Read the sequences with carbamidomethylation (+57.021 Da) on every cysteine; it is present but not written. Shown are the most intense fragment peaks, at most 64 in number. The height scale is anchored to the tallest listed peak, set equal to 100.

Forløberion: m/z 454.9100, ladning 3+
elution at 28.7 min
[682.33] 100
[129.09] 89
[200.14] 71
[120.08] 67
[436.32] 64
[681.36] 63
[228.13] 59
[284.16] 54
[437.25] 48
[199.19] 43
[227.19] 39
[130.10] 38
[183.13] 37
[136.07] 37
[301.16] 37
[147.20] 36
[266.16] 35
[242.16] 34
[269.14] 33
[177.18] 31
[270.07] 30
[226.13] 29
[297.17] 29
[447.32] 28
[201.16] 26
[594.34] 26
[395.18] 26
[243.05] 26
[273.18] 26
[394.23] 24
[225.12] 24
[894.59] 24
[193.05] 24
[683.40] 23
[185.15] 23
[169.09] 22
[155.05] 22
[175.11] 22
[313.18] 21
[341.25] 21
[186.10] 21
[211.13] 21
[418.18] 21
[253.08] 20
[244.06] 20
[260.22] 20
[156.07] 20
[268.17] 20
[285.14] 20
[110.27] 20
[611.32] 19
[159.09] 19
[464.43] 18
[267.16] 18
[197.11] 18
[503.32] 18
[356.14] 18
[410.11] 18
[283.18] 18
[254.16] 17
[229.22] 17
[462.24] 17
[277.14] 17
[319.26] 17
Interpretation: INIQNVSFYHK [99%]
Precursor mass error: -0.7 ppm
Explained intensity: 40%
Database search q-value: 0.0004
From protein: Multidrug resistance-like ATP-binding protein MdlB (mdlB, P57552)
Residues: 341-351
Residues the ladder does not order: I1-N2, I3-Q4, N5-V6
Explained peaks: 120.08 = imm(F) | 129.09 = y1-H2O | 136.07 = imm(Y) | 147.20 = y1 | 200.14 = a2 | 211.13 = b2-NH3 | 228.13 = b2 | 266.16 = y2-H2O | 283.18 = b5-H2O²⁺ | 284.16 = y2 | 313.18 = a3 | 341.25 = b3 or y5²⁺ | 447.32 = y3 | 594.34 = y4 | 681.36 = y5 | 682.33 = b6 | 683.40 = b6 13C | 894.59 = y7

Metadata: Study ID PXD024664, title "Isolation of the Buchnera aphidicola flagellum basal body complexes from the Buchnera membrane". The sample derives from Buchnera aphidicola str. APS (Acyrthosiphon pisum). Sample conditions: strain: APS (symbiont of Acyrthosiphon pisum); material: Buchnera cells isolated from pea aphids; host: Acyrthosiphon pisum line LSR1, 4th instar. Digestion was done with trypsin. Spectrometer: Orbitrap Fusion. Fragment masses are of low resolution, good to about 0.5 m/z.